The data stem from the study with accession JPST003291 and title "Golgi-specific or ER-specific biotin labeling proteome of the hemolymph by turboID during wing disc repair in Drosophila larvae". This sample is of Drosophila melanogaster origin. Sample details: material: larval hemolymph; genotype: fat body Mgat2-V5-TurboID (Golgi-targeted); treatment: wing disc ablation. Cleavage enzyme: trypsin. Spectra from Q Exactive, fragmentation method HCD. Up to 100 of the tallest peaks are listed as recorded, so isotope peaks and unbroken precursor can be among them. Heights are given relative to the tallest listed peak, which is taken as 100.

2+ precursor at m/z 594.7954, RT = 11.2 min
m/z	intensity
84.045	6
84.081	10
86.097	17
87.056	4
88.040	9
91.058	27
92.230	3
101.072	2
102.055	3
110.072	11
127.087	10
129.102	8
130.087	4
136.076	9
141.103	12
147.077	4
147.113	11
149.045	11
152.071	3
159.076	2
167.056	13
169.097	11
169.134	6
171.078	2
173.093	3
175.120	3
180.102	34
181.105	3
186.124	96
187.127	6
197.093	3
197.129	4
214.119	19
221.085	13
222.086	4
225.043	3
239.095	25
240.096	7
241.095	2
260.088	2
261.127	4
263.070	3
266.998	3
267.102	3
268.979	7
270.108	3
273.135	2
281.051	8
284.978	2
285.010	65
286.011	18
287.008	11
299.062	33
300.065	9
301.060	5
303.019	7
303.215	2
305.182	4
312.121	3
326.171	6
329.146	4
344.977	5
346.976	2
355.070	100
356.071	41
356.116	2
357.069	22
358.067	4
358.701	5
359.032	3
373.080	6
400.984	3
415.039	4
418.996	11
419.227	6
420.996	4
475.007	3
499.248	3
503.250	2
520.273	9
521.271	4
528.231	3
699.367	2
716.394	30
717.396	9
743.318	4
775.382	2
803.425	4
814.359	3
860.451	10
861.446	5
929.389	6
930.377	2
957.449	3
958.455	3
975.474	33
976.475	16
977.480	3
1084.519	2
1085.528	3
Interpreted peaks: 147.113 (y1) | 305.182 (y3) | 419.227 (y4) | 520.273 (y5) | 716.394 (y7) | 358.701 (y7(2+)) | 803.425 (y8) | 860.451 (y9) | 975.474 (y10) | 214.119 (b2) | 329.146 (b3) | 129.102 (y1-H2O) | 130.087 (y1-NH3) | 503.250 (y5-NH3) | 699.367 (y7-NH3) | 197.093 (b2-NH3) | 312.121 (b3-NH3) | 87.056 (a1) | 186.124 (a2) | 260.088 (DGS internal) | 499.248 (PVTNS internal) | 84.081 (immonium K-NH3) | 88.040 (immonium D) | 187.127 (a2+i) | 521.271 (y5+i) | 717.396 (y7+i) | 976.475 (y10+i) | 977.480 (y10+2i)
Peptide call: NVDGSPVTNSAK - 0.99
Modified residues: none
Monoisotopic mass: 1187.5782 Da
Cleavages seen: 8 of 11
Measured neutral mass: 1187.576 Da